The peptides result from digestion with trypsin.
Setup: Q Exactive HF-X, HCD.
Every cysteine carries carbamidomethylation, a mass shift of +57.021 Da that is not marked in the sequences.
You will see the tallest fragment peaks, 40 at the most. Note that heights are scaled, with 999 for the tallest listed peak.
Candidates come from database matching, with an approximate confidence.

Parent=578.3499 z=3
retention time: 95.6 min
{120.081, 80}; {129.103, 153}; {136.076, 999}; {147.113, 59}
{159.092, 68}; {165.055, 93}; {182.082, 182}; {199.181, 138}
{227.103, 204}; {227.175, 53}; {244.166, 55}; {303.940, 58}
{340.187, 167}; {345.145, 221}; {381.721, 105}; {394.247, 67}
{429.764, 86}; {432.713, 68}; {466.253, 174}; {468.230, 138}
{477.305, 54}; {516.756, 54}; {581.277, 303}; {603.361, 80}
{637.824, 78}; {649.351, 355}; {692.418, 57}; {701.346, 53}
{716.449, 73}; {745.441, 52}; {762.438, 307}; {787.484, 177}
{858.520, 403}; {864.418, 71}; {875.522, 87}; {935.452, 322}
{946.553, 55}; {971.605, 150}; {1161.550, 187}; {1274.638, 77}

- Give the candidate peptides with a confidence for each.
  LRYGLLAAILGDKTTK (very high)

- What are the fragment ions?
  y1-H2O at 129.103; imm(Y) at 136.076; y1 at 147.113; LL-CO internal at 199.181; LL internal at 227.175; y7^2+ at 381.721; b7^2+ at 394.247; b8^2+ at 429.764; y4 at 477.305; b5 at 603.361; y6 at 649.351; b6 at 716.449; y7 at 762.438; b7 at 787.484; b8 at 858.520; y8 at 875.522; y9 at 946.553; b9 at 971.605

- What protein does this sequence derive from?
  NADH dehydrogenase [ubiquinone] 1 alpha subcomplex subunit 10, mitochondrial (Ndufa10, Q99LC3), residues 36 to 51.